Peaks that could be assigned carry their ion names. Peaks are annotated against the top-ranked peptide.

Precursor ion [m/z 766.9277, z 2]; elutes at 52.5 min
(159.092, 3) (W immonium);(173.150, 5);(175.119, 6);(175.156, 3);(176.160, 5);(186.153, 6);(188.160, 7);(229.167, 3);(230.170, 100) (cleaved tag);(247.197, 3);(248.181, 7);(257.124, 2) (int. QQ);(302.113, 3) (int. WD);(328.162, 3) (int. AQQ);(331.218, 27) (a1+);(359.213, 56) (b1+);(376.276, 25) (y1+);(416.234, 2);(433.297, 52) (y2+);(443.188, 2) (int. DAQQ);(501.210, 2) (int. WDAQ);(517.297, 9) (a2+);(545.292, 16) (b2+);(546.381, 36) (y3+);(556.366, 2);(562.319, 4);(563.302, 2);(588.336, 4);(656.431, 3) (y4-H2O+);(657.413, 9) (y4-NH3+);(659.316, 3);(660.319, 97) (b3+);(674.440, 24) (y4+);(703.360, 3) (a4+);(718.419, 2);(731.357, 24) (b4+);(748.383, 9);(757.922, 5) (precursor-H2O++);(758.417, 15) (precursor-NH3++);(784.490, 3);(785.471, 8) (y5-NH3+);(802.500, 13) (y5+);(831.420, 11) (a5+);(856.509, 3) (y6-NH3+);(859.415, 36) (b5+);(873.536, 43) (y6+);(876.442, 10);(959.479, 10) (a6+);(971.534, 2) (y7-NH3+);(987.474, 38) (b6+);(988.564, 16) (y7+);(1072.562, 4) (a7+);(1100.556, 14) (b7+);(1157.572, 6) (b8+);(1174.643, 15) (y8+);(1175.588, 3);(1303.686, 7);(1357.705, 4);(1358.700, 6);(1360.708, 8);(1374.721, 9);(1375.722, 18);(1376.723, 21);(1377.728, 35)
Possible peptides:
- [TMT6plex]-EWDAQQLGK[TMT6plex] [99%]
Modified residues: a TMT 6/10/11-plex tag on the N-terminus and a TMT 6/10/11-plex tag on K9
Formula: C63[13C]8H111N15[15N]2O20
Theoretical neutral mass: 1531.8400 Da
Bonds covered: 8 of 8
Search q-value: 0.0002
From protein: ATP-dependent RNA helicase SUV3 homolog, mitochondrial (Suv3, Q9VN03)
Residues: 721-729
Taxon: Drosophila melanogaster
Order taken from the database: none

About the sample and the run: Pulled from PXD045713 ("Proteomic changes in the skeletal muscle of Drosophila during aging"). Biological source: Drosophila melanogaster. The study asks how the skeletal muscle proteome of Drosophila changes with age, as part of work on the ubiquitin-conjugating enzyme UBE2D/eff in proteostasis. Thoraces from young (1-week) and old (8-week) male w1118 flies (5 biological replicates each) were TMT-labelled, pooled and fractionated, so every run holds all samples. Sample details: run type: fraction series; strain: w1118; material: thorax (skeletal muscle), male; mixed conditions: age 1 week and 8 weeks; fraction: 15. Proteolytic enzyme: trypsin. Run on Orbitrap Fusion, fragmented with HCD.